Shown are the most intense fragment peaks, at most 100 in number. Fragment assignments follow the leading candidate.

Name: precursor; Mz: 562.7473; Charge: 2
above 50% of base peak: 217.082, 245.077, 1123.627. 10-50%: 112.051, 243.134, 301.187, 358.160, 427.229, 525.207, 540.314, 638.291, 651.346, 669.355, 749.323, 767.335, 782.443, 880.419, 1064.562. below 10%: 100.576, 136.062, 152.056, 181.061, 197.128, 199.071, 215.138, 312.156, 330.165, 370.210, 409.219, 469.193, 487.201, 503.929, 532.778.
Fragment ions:
215.138	EI-28 internal
217.082	a2
243.134	EI internal
245.077	b2
301.187	y3
330.165	a3
358.160	b3
370.210	y4-98
427.229	y5-98
469.193	b4-18
487.201	b4
525.207	y5
540.314	y6-98
638.291	y6
669.355	y7-98
749.323	y7-18
767.335	y7
782.443	y8-98
880.419	y8
Sequence: DEIELGS[Phospho]PGK
Estimated probability: 0.99
Molecular formula: C44H74N11O21P; Theoretical neutral mass: 1123.4798 Da; Backbone bonds with an ion: 5 of 9; Protein match: BTB domain-containing protein (A0A913XE87); Taxon: Exaiptasia diaphana; Neutral mass: 1123.480 Da

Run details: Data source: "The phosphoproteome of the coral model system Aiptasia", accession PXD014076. Organism(s): Exaiptasia diaphana. Enzyme used for proteolysis: trypsin. Peaks come from MaxQuant's processed lists, in which most multiply charged fragments are given as 1+.